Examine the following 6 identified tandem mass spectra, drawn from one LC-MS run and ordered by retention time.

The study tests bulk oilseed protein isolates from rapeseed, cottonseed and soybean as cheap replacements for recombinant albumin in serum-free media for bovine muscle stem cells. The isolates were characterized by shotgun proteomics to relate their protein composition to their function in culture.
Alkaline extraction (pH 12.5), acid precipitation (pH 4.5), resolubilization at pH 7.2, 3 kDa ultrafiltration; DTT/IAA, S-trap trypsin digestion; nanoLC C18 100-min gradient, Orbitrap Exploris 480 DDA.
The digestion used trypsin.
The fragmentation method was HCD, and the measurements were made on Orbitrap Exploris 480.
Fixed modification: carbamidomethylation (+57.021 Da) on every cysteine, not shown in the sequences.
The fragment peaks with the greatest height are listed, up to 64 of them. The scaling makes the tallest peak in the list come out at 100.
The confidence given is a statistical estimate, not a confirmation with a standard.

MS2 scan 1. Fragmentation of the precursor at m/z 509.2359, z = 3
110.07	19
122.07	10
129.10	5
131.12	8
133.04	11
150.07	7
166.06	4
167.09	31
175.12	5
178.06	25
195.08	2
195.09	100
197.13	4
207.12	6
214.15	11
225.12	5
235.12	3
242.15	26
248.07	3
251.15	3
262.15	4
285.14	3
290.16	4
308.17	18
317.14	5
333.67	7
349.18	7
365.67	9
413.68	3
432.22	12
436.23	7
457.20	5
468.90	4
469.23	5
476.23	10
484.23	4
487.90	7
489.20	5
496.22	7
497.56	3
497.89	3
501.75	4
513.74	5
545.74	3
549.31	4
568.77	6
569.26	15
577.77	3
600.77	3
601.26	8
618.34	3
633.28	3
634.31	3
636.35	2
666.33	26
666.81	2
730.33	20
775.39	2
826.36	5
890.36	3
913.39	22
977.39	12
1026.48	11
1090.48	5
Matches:
  GHLQISCPHM(+15.99)SSR (99%)
Precursor error: -4.4 ppm; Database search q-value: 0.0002
Marked peaks:
110.07	19	Imm-H
122.07	10	?
129.10	5	?
131.12	8	?
133.04	11	Imm-C(cam)
150.07	7	?
166.06	4	?
167.09	31	a2
175.12	5	y1
178.06	25	?
195.08	2	?
195.09	100	b2
197.13	4	?
207.12	6	int(PH-CO)
214.15	11	int(LQ-CO)
225.12	5	?
235.12	3	int(PH)
242.15	26	int(LQ)
248.07	3	int(SC)
251.15	3	int(HL)
262.15	4	y2
285.14	3	y5-CH4SO 2+
290.16	4	b3-H2O
308.17	18	b3
317.14	5	y5 2+
333.67	7	y6-CH4SO 2+
349.18	7	y3
365.67	9	y6 2+
413.68	3	?
432.22	12	y4-CH4SO
436.23	7	b4
457.20	5	y8-CH4SO 2+
468.90	4	?
469.23	5	?
476.23	10	?
484.23	4	?
487.90	7	parent-CH4SO 3+
489.20	5	y8 2+
496.22	7	y4
497.56	3	?
497.89	3	?
501.75	4	?
513.74	5	y9-CH4SO 2+
545.74	3	y9 2+
549.31	4	b5
568.77	6	?
569.26	15	?
577.77	3	?
600.77	3	y10-H2O 2+
601.26	8	y10-NH3 2+
618.34	3	b6-H2O
633.28	3	y5
634.31	3	?
636.35	2	b6
666.33	26	y6-CH4SO
666.81	2	?
730.33	20	y6
775.39	2	?
826.36	5	y7-CH4SO
890.36	3	y7
913.39	22	y8-CH4SO
977.39	12	y8
1026.48	11	y9-CH4SO
1090.48	5	y9

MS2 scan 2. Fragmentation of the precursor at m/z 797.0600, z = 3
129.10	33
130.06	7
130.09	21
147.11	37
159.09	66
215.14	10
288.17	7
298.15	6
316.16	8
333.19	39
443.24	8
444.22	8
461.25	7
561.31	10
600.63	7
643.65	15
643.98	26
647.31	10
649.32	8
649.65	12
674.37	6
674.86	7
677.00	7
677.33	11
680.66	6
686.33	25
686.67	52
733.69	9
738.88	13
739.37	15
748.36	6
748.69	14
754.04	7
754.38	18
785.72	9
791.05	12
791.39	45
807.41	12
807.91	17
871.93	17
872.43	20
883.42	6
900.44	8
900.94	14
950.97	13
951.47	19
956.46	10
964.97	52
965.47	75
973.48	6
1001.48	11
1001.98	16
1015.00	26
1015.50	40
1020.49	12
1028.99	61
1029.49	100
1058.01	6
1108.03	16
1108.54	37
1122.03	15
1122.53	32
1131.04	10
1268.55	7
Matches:
  ELQPRPFPRPEEHEGEQWK (99%)
Precursor error: -1.2 ppm; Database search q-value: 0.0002; From protein: Cupin type-1 domain-containing protein (GLYMA_10G246500, A0A0R0HYM3)
Marked peaks:
129.10	33	y1-H2O
130.06	7	?
130.09	21	y1-NH3
147.11	37	y1
159.09	66	Imm-W
215.14	10	a2
288.17	7	?
298.15	6	?
316.16	8	y2-NH3
333.19	39	y2
443.24	8	y3-H2O
444.22	8	y3-NH3
461.25	7	y3
561.31	10	b9 2+
600.63	7	?
643.65	15	?
643.98	26	?
647.31	10	y5
649.32	8	?
649.65	12	?
674.37	6	b11 2+
674.86	7	b11 2+ isotope
677.00	7	?
677.33	11	?
680.66	6	?
686.33	25	?
686.67	52	?
733.69	9	?
738.88	13	b12 2+
739.37	15	?
748.36	6	?
748.69	14	?
754.04	7	y18 3+
754.38	18	y18 3+ isotope
785.72	9	?
791.05	12	parent-H2O 3+
791.39	45	parent-NH3 3+
807.41	12	b13 2+
807.91	17	b13 2+ isotope
871.93	17	b14 2+
872.43	20	b14 2+ isotope
883.42	6	y14 2+
900.44	8	b15 2+
900.94	14	b15 2+ isotope
950.97	13	?
951.47	19	?
956.46	10	b16-NH3 2+
964.97	52	b16 2+
965.47	75	b16 2+ isotope
973.48	6	?
1001.48	11	y16-NH3 2+
1001.98	16	y16-NH3 2+ isotope
1015.00	26	?
1015.50	40	?
1020.49	12	b17-NH3 2+
1028.99	61	b17 2+
1029.49	100	b17 2+ isotope
1058.01	6	?
1108.03	16	?
1108.54	37	?
1122.03	15	b18 2+
1122.53	32	b18 2+ isotope
1131.04	10	?
1268.55	7	y10

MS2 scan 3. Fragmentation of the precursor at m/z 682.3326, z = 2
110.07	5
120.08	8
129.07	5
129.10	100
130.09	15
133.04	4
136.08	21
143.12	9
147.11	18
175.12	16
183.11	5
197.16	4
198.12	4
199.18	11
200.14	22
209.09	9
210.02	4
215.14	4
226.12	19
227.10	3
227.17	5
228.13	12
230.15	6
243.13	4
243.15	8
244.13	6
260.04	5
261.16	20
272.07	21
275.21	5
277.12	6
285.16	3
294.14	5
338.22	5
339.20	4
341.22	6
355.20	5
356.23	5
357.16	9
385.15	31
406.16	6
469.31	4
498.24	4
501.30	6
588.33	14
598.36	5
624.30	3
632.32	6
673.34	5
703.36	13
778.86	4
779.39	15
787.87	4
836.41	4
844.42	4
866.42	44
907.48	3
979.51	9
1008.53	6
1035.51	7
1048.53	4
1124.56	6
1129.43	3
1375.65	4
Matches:
  (-17.03)-QCLIYDSPEKK (99%)
Precursor error: +1.2 ppm; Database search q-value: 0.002
Marked peaks:
110.07	5	?
120.08	8	?
129.07	5	?
129.10	100	y1-H2O
130.09	15	y1-NH3
133.04	4	Imm-C(cam)
136.08	21	Imm-Y
143.12	9	?
147.11	18	y1
175.12	16	?
183.11	5	?
197.16	4	?
198.12	4	?
199.18	11	?
200.14	22	?
209.09	9	?
210.02	4	?
215.14	4	?
226.12	19	?
227.10	3	?
227.17	5	?
228.13	12	?
230.15	6	?
243.13	4	?
243.15	8	?
244.13	6	?
260.04	5	?
261.16	20	?
272.07	21	b2
275.21	5	y2
277.12	6	?
285.16	3	?
294.14	5	?
338.22	5	?
339.20	4	?
341.22	6	?
355.20	5	int(PEK)
356.23	5	?
357.16	9	a3
385.15	31	b3
406.16	6	?
469.31	4	?
498.24	4	b4
501.30	6	y4
588.33	14	y5
598.36	5	?
624.30	3	?
632.32	6	?
673.34	5	?
703.36	13	y6
778.86	4	?
779.39	15	?
787.87	4	?
836.41	4	?
844.42	4	?
866.42	44	y7
907.48	3	?
979.51	9	y8
1008.53	6	?
1035.51	7	?
1048.53	4	?
1124.56	6	?
1129.43	3	?
1375.65	4	?

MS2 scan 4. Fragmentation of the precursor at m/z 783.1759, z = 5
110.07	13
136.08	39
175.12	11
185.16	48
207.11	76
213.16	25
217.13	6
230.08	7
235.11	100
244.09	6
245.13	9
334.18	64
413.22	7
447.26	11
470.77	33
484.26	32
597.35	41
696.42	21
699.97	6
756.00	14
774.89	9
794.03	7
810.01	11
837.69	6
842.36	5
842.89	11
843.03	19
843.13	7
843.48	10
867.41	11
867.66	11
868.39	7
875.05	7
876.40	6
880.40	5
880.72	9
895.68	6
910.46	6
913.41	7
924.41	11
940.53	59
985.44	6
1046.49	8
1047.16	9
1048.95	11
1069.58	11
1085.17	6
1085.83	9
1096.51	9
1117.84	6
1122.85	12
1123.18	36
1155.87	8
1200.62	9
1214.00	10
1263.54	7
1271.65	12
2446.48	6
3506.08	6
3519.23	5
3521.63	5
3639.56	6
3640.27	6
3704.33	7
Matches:
  AYVIVNDSCYHQLMSHWLNTHAAMEPFVIATHR (90%)
Precursor error: -1.6 ppm; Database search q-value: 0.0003
Marked peaks:
110.07	13	Imm-H
136.08	39	Imm-Y
175.12	11	y1
185.16	48	int(VI-CO)
207.11	76	y3 2+
213.16	25	int(VI)
217.13	6	int(PF-CO)
230.08	7	int(ND)
235.11	100	b2
244.09	6	?
245.13	9	int(PF)
334.18	64	b3
413.22	7	y3
447.26	11	b4
470.77	33	y8 2+
484.26	32	y4
597.35	41	y5
696.42	21	y6
699.97	6	?
756.00	14	?
774.89	9	?
794.03	7	?
810.01	11	?
837.69	6	?
842.36	5	?
842.89	11	?
843.03	19	?
843.13	7	?
843.48	10	y7
867.41	11	?
867.66	11	?
868.39	7	?
875.05	7	?
876.40	6	?
880.40	5	?
880.72	9	?
895.68	6	?
910.46	6	?
913.41	7	?
924.41	11	?
940.53	59	y8
985.44	6	?
1046.49	8	y26 3+
1047.16	9	?
1048.95	11	?
1069.58	11	y9
1085.17	6	?
1085.83	9	?
1096.51	9	?
1117.84	6	?
1122.85	12	y28 3+
1123.18	36	y28 3+ isotope
1155.87	8	y29 3+
1200.62	9	y10
1214.00	10	?
1263.54	7	?
1271.65	12	y11
2446.48	6	?
3506.08	6	?
3519.23	5	?
3521.63	5	?
3639.56	6	?
3640.27	6	?
3704.33	7	?

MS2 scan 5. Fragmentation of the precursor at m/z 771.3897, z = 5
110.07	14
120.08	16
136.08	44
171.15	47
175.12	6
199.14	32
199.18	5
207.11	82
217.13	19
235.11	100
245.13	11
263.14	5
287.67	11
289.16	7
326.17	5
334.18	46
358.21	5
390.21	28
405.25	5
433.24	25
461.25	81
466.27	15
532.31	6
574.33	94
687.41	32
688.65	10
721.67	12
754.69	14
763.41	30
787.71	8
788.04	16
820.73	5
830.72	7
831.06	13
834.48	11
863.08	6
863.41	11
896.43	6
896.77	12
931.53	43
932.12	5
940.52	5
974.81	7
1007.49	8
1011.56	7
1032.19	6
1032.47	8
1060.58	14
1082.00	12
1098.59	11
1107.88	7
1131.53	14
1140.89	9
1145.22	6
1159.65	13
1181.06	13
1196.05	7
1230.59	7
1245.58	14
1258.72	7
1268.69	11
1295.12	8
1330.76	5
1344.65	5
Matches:
  AYVVVNDSCYHQLVSHWLNTHAVVEPFIIATNR (90%)
Precursor error: -2.2 ppm; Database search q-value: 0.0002
Marked peaks:
110.07	14	Imm-H
120.08	16	Imm-F
136.08	44	Imm-Y
171.15	47	int(VV-CO)
175.12	6	y1
199.14	32	int(VV)
199.18	5	?
207.11	82	a2
217.13	19	int(PF-CO)
235.11	100	b2
245.13	11	int(PF)
263.14	5	int(YV)
287.67	11	y5 2+
289.16	7	?
326.17	5	int(VEP)
334.18	46	b3
358.21	5	int(PFI)
390.21	28	y3
405.25	5	a4
433.24	25	b4
461.25	81	y4
466.27	15	y8 2+
532.31	6	b5
574.33	94	y5
687.41	32	y6
688.65	10	?
721.67	12	?
754.69	14	?
763.41	30	?
787.71	8	?
788.04	16	?
820.73	5	?
830.72	7	?
831.06	13	?
834.48	11	y7
863.08	6	?
863.41	11	?
896.43	6	?
896.77	12	?
931.53	43	y8
932.12	5	?
940.52	5	?
974.81	7	b25 3+
1007.49	8	?
1011.56	7	?
1032.19	6	?
1032.47	8	?
1060.58	14	y9
1082.00	12	?
1098.59	11	?
1107.88	7	y28 3+
1131.53	14	?
1140.89	9	y29 3+
1145.22	6	?
1159.65	13	y10
1181.06	13	?
1196.05	7	?
1230.59	7	?
1245.58	14	?
1258.72	7	y11
1268.69	11	?
1295.12	8	?
1330.76	5	?
1344.65	5	?

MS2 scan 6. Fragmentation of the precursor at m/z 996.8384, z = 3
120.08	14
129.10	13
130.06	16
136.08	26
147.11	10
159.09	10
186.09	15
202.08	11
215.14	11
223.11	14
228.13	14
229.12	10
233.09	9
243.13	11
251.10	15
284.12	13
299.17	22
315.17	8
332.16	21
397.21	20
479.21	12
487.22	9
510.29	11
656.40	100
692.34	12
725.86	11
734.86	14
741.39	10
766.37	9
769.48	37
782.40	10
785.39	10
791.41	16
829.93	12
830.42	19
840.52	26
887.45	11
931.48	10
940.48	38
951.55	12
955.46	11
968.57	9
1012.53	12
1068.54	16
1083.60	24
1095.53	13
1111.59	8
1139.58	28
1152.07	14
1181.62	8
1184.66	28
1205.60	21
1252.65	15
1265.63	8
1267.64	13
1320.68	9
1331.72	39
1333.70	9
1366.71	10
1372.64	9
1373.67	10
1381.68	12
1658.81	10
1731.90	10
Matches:
  YSVEMSAVVYKDWVFTDQALPADLIK (90%)
Precursor error: -1.9 ppm; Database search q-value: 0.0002
Marked peaks:
120.08	14	Imm-F
129.10	13	y1-H2O
130.06	16	?
136.08	26	Imm-Y
147.11	10	y1
159.09	10	Imm-W
186.09	15	?
202.08	11	?
215.14	11	?
223.11	14	a2
228.13	14	?
229.12	10	int(VE)
233.09	9	b2-H2O
243.13	11	?
251.10	15	b2
284.12	13	int(PAD)
299.17	22	?
315.17	8	?
332.16	21	b3-H2O
397.21	20	int(LPAD)
479.21	12	b4
487.22	9	?
510.29	11	int(PADLI)
656.40	100	y6
692.34	12	?
725.86	11	?
734.86	14	?
741.39	10	?
766.37	9	?
769.48	37	y7
782.40	10	?
785.39	10	?
791.41	16	?
829.93	12	?
830.42	19	?
840.52	26	y8
887.45	11	?
931.48	10	?
940.48	38	?
951.55	12	y9-NH3
955.46	11	?
968.57	9	y9
1012.53	12	?
1068.54	16	?
1083.60	24	y10
1095.53	13	?
1111.59	8	?
1139.58	28	?
1152.07	14	?
1181.62	8	y21-NH3 2+
1184.66	28	y11
1205.60	21	?
1252.65	15	?
1265.63	8	?
1267.64	13	?
1320.68	9	?
1331.72	39	y12
1333.70	9	?
1366.71	10	?
1372.64	9	b12
1373.67	10	?
1381.68	12	?
1658.81	10	?
1731.90	10	y15